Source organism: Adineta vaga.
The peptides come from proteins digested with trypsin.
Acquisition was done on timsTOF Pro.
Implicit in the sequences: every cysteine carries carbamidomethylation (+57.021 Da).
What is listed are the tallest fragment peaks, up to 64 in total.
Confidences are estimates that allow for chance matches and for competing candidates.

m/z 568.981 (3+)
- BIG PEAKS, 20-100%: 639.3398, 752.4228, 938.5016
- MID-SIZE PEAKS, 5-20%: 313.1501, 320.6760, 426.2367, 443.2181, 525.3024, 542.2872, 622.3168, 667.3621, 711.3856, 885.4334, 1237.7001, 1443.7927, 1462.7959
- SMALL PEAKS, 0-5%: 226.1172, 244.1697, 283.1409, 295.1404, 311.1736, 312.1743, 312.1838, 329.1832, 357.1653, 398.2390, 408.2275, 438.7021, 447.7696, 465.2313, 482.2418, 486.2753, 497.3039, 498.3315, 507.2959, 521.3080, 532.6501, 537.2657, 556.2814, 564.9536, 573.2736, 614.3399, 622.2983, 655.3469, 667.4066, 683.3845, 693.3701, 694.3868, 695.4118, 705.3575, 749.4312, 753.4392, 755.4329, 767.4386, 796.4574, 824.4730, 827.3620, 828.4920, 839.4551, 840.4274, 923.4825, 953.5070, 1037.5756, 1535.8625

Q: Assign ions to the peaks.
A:
y(2): 312.1743
y(3): 443.2181
y(4): 542.2872
y(5): 639.3398
y(6): 752.4228
y(7): 938.5016
y(8): 1037.5756
y(10): 1237.7001
y(11) 2+: 683.3845
y(12): 1462.7959
b(7): 767.4386
b(8): 953.5070
y(5)-NH3: 622.3168
b(5)-H2O: 537.2657
int PQ: 226.1172
int PQS-H2O: 295.1404
int QSL-H2O: 311.1736
int PQS: 313.1501
int QSL: 329.1832
int PQSL: 426.2367
int PVMH: 465.2313
int PQSLV: 525.3024
int PQSLVW: 711.3856

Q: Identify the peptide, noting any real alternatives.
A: {"LEPQSLVWLPVMHR": "99%"}

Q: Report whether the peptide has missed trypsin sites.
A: Missed cleavages: none.